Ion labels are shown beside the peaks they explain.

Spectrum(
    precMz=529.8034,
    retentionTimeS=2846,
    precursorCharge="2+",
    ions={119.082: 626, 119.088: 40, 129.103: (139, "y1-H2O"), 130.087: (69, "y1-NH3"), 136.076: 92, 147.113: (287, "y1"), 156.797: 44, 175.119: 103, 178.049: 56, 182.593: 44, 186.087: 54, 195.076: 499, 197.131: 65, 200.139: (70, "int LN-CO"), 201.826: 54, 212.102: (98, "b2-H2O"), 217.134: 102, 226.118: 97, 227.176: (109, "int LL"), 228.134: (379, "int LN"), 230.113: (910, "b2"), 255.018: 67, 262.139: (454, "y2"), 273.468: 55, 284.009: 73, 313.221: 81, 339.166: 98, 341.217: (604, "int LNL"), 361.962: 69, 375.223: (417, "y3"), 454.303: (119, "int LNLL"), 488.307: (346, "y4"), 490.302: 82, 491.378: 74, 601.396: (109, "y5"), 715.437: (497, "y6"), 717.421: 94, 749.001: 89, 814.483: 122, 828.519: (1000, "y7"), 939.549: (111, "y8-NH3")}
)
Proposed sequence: TQLNLLLDK selected as M+1
Reliability: highly likely, 90%
Molecular formula: C47H84N12O15 | Matched intensity: 67% | Backbone bonds with an ion: 7 of 8 | Taxon: Homo sapiens | Order not fixed by the main ion series: T1-Q2

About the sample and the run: Organism(s): Homo sapiens. The digest was prepared with trypsin. Ions fragmented via HCD.